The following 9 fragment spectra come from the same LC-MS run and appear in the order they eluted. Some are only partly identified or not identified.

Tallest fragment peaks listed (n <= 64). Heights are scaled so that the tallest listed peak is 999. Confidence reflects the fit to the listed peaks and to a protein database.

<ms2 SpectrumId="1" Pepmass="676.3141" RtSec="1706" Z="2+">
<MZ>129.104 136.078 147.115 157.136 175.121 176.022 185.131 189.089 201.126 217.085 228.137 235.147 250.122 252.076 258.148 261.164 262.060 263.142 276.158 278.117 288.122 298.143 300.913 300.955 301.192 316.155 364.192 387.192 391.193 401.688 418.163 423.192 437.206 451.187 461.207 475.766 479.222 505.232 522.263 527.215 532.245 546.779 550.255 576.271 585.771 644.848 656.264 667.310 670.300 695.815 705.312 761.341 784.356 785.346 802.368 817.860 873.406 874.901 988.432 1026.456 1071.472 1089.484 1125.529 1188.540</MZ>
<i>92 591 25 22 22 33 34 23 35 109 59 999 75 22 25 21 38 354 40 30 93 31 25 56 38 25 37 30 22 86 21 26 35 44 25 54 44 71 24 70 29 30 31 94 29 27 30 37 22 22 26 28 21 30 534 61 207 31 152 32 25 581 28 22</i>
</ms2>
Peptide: YVTDAPEANDEK [99%]
Precursor error: +14.6 ppm
Identified fragments: y1 +K = 147.115 | y2 +E = 276.158 | y3 +D = 391.193 | y4 +N = 505.232 | y5 +A = 576.271 | y6 +E = 705.312 | y7 +P = 802.368 | y7++ = 401.688 | y8 +A = 873.406 | y8++ = 437.206 | y9 +D = 988.432 | y10 +T = 1089.484 | y11 +V = 1188.540 | b2 +YV = 263.142 | b3 +T = 364.192 | b4 +D = 479.222 | b5 +A = 550.255 | y1-H2O = 129.104 | y2-H2O = 258.148 | y7-H2O = 784.356 | y7-NH3 = 785.346 | y10-H2O = 1071.472 | y11-H2O++ = 585.771 | b4-H2O = 461.207 | b5-H2O = 532.245 | a2 = 235.147 | a5 = 522.263 | p-H2O++ = 667.310 | int. TD-CO = 189.089 | int. VT = 201.126 | int. TD = 217.085 | int. TDA = 288.122 | int. APE = 298.143 | int. VTD = 316.155 | int. VTDA = 387.192 | int. PEAND = 527.215 | int. PEANDE = 656.264 | imm. Y = 136.078

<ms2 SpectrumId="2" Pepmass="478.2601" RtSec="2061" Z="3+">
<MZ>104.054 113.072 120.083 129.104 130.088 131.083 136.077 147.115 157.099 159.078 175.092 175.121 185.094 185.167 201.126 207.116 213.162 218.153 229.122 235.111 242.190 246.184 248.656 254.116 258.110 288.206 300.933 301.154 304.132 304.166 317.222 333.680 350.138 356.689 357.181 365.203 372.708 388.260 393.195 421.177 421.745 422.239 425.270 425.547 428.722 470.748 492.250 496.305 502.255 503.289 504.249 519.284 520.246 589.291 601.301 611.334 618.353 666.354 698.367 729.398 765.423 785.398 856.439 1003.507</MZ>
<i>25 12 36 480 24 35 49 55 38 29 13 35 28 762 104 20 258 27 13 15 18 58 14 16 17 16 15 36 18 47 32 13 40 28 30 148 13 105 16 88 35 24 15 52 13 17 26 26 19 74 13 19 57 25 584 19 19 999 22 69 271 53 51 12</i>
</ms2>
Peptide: MANKQELVDSVAK [90%]
Precursor error: +13.5 ppm
Species: Leuconostoc gelidum
Identified fragments: y1 +K = 147.115 | y2 +A = 218.153 | y3 +V = 317.222 | y5 +DS = 519.284 | y6 +V = 618.353 | y1-H2O = 129.104 | y1-NH3 = 130.088 | y2-NH3 = 201.126 | y5-NH3 = 502.255 | a2 = 175.092 | imm. M = 104.054

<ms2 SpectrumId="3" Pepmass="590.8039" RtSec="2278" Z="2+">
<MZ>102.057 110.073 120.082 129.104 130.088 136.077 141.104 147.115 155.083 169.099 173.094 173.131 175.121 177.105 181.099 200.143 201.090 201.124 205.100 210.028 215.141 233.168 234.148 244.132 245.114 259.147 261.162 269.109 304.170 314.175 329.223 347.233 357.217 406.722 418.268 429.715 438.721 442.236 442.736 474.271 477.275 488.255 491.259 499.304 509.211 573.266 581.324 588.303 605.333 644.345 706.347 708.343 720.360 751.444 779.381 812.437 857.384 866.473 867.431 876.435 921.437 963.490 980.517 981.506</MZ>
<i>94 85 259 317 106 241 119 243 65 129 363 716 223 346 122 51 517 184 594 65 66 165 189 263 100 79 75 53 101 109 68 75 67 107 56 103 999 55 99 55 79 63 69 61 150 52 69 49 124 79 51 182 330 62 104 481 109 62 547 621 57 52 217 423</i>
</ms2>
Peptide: AEIFDQSGSVK [98%]
Precursor error: +13.6 ppm
Identified fragments: y1 +K = 147.115 | y5 = 477.275 | y6 +Q = 605.333 | y7 +D = 720.360 | y8 +F = 867.431 | y9 +I = 980.517 | b2 +AE = 201.090 | b3 +I = 314.175 | y1-H2O = 129.104 | y1-NH3 = 130.088 | y6-NH3 = 588.303 | y9-NH3 = 963.490 | a2 = 173.094 | int. GSV = 244.132 | imm. E = 102.057 | imm. F = 120.082

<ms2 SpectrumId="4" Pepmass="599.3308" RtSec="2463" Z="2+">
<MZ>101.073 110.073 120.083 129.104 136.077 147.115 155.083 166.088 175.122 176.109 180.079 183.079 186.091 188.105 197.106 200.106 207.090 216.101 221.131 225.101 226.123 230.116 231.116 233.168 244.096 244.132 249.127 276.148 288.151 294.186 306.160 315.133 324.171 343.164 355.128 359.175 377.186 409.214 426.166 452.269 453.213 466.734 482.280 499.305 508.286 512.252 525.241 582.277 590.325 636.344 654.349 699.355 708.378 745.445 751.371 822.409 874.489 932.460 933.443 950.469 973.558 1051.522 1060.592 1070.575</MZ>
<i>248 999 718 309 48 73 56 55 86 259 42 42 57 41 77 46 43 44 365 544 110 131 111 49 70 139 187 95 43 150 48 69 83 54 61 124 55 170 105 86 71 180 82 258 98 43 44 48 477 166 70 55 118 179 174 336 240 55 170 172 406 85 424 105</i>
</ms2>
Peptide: HSVEFVPLNR [99%]
Precursor error: +14.0 ppm
Identified fragments: y1 +R = 175.122 | y4 +PLN = 499.305 | y6 +FV = 745.445 | y7 +E = 874.489 | y8 +V = 973.558 | y9 +S = 1060.592 | b2 +HS = 225.101 | b3 +V = 324.171 | b4 +E = 453.213 | b6 +FV = 699.355 | y4-NH3 = 482.280 | b2-H2O = 207.090 | b3-H2O = 306.160 | b5-H2O = 582.277 | a2 = 197.106 | p-H2O++ = 590.325 | imm. H = 110.073 | imm. F = 120.083

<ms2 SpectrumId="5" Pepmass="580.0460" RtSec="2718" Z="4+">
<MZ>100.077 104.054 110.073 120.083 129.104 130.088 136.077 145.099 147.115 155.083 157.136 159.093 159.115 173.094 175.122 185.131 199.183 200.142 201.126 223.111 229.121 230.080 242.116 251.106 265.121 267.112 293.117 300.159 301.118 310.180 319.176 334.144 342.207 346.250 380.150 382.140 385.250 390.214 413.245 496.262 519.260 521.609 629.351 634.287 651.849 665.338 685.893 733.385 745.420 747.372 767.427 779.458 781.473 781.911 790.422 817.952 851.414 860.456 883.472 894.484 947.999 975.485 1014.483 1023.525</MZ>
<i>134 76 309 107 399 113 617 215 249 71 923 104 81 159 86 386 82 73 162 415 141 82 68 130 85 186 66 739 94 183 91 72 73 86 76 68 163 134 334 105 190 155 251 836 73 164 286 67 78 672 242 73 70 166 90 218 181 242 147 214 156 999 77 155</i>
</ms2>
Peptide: ATSYEMTYIVRPDLESDAKK [99%]
Precursor error: +10.4 ppm
Identified fragments: y1 +K = 147.115 | y3 +AK = 346.250 | y11++ = 629.351 | y12++ +I = 685.893 | y13++ +Y = 767.427 | y14++ +T = 817.952 | y15++ +M = 883.472 | y16++ +E = 947.999 | b2 +AT = 173.094 | y1-H2O = 129.104 | y1-NH3 = 130.088 | b2-H2O = 155.083 | b3-H2O = 242.116 | a2 = 145.099 | int. SYE = 380.150 | imm. M = 104.054 | imm. Y = 136.077
Probable co-eluting peptide: AIDLIDEAGSR [z=2] - y1 = 175.122 | b2 = 185.131 | b3 = 300.159 | y3 = 319.176 | y4 = 390.214 | b4 = 413.245 | y5 = 519.260 | y6 = 634.287 | y7 = 747.372 | y8 = 860.456 | y9 = 975.485

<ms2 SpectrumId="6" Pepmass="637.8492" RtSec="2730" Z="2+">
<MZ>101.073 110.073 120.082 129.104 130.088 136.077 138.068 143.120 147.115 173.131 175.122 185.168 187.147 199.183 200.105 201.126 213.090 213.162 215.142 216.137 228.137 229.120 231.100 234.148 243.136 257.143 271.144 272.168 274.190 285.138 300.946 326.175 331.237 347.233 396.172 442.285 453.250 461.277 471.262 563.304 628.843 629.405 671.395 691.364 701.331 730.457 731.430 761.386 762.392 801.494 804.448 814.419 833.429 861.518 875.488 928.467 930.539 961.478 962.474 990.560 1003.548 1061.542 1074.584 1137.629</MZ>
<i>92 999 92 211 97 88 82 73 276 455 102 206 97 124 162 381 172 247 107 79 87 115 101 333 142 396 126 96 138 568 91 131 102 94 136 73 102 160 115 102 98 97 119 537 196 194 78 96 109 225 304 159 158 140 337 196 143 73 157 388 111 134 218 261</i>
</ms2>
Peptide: HFESSLLNLSK [99%]
Precursor error: +13.5 ppm
Species: Leuconostoc gelidum
Identified fragments: y1 +K = 147.115 | y2 +S = 234.148 | y3 +L = 347.233 | y4 +N = 461.277 | y8 = 861.518 | y9 +E = 990.560 | y10 +F = 1137.629 | b2 +HF = 285.138 | b6 = 701.331 | b7 +L = 814.419 | b8 +N = 928.467 | y1-H2O = 129.104 | y1-NH3 = 130.088 | y2-H2O = 216.137 | b3-H2O = 396.172 | a2 = 257.143 | p-H2O++ = 628.843 | imm. H = 110.073 | imm. F = 120.082

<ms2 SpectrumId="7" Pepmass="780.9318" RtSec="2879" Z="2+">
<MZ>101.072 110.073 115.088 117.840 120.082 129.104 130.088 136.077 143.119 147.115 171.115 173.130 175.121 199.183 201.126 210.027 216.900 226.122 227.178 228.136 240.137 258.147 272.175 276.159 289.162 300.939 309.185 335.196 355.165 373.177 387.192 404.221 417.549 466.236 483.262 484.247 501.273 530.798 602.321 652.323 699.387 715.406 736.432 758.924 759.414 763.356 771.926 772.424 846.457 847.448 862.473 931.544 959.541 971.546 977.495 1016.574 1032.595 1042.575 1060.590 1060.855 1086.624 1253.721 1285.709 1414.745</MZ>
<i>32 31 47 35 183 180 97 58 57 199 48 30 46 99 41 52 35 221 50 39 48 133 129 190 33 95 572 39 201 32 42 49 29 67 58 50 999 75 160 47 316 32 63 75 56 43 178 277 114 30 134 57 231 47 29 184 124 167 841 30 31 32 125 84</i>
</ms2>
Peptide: RLSNLDFLTPQEK [99%]
Precursor error: +11.7 ppm
Species: Leuconostoc gasicomitatum
Identified fragments: y1 +K = 147.115 | y2 +E = 276.159 | y3 +Q = 404.221 | y4 +P = 501.273 | y5 +T = 602.321 | y6 +L = 715.406 | y7 +F = 862.473 | y8 +D = 977.495 | b6 = 699.387 | b7 +F = 846.457 | b8 +L = 959.541 | b9 +T = 1060.590 | b9++ = 530.798 | b11 +PQ = 1285.709 | b12 +E = 1414.745 | y1-H2O = 129.104 | y1-NH3 = 130.088 | y2-H2O = 258.147 | y3-NH3 = 387.192 | y4-H2O = 483.262 | y4-NH3 = 484.247 | b9-H2O = 1042.575 | a8 = 931.544 | a9 = 1032.595 | p-H2O++ = 771.926 | p-NH3++ = 772.424 | int. LS-CO = 173.130 | int. LS = 201.126 | int. PQ = 226.122 | int. NL = 228.136 | int. PQE = 355.165 | imm. Q = 101.072 | imm. F = 120.082

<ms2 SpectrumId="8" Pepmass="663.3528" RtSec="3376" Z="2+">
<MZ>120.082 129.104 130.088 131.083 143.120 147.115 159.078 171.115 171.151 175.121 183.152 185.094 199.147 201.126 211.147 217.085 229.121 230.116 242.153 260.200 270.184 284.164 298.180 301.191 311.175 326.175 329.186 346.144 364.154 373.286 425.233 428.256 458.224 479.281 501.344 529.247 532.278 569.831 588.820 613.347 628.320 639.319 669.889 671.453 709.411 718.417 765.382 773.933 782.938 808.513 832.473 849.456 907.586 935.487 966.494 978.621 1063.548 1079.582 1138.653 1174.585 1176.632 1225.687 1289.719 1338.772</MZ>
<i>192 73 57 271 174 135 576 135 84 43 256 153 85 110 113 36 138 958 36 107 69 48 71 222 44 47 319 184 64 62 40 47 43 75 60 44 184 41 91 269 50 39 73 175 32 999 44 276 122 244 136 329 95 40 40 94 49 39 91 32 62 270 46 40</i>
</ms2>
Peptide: DTFLPIVSYDR [90%]
Precursor error: +18.6 ppm
Identified fragments: y1 +R = 175.121 | y5 = 639.319 | y7 +PI = 849.456 | y7++ = 425.233 | b2 +DT = 217.085 | b3 +F = 364.154 | b3-H2O = 346.144 | imm. F = 120.082

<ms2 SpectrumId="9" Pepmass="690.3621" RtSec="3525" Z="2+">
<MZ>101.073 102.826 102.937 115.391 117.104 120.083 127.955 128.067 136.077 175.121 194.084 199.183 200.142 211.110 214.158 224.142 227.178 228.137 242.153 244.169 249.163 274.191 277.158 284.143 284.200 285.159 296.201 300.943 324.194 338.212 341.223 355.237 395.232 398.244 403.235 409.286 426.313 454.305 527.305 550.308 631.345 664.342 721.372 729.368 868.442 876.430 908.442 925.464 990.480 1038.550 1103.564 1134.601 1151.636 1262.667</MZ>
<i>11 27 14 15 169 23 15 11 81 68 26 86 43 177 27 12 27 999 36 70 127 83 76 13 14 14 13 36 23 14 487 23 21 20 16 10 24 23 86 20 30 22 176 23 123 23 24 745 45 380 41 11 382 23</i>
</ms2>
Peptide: LYLNFSDPWPK [60%]; else LYLNFSDWPPK [25%]
Identified fragments (best match): y2 +PK = 244.169 | y4 +PW = 527.305 | y6 +SD = 729.368 | y7 +F = 876.430 | y8 +N = 990.480 | y9 +L = 1103.564 | b2 +LY = 277.158 | b6-NH3 = 721.372 | a2 = 249.163 | imm. F = 120.083 | imm. Y = 136.077
Probable co-eluting peptide: VQLIGFGNFEVR [z=2] - y1 = 175.121 | b2 = 228.137 | y2 = 274.191 | b3 = 341.223 | y3 = 403.235 | b4 = 454.305 | y4 = 550.308 | y7 = 868.442 | y8 = 925.464 | y9 = 1038.550 | y10 = 1151.636

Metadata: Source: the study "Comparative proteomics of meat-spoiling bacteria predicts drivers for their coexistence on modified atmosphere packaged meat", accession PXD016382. Digested with trypsin. Peptides were fragmented with HCD and the spectra were recorded on Q Exactive HF-X.